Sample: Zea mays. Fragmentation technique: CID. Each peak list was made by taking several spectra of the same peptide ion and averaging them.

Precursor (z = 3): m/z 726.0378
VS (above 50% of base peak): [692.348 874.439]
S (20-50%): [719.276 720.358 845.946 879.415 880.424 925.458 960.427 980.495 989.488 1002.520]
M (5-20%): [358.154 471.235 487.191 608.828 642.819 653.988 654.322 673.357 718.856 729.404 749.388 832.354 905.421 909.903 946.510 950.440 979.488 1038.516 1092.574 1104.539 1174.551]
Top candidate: TPQC[Carbamidomethyl]TMLGALTKPSDESVLK
Confidence: probable, 90%
Elemental formula: C92H158N24O32S2 | Monoisotopic mass: 2175.0915 Da | Matched intensity: 62% | Residues whose order the peaks leave open: T5-M6, G8-A9, L10-T11, P13-K20
Ions assigned: y8 = 874.439, y9 +K = 1002.520, y11++ +LT = 608.828, y14++ +LGA = 729.404, y17++ +C[Carbamidomethyl]TM = 925.458, y18++ +Q = 989.488, y19+++ +P = 692.348, b4 = 487.191, b6 +TM = 719.276, b7 +L = 832.354, b9 +GA = 960.427, b11 +LT = 1174.551, y18-H2O++ = 980.495, b12-H2O++ = 642.819, b18-NH3++ = 950.440, prec-NH3+++ = 720.358